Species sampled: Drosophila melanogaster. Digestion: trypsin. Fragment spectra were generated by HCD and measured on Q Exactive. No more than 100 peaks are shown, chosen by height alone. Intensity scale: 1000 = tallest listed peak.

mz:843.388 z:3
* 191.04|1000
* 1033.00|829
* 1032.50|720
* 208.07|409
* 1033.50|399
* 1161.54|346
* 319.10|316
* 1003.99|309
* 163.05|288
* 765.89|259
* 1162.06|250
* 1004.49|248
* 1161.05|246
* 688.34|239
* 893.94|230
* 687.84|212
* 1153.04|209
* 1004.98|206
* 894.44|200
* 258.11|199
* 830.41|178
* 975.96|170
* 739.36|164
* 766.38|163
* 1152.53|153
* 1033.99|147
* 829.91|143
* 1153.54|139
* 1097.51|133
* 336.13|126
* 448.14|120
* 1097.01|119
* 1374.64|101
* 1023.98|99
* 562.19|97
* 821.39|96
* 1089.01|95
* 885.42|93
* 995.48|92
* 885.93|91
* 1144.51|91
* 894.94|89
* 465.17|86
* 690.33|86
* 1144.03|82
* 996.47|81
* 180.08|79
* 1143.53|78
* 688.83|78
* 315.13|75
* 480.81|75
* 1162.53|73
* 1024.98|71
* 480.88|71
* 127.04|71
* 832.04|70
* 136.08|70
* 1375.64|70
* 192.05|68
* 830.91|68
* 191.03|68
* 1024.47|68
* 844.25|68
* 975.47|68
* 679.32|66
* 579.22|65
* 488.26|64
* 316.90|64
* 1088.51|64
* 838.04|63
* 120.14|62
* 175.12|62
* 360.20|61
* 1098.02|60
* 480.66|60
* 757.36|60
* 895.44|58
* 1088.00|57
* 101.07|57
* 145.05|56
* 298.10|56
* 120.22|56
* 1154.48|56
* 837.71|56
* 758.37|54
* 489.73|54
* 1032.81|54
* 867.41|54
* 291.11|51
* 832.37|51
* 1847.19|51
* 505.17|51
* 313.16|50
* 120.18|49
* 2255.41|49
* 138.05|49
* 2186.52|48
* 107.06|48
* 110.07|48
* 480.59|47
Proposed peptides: unknown
Observed mass: 2527.142 Da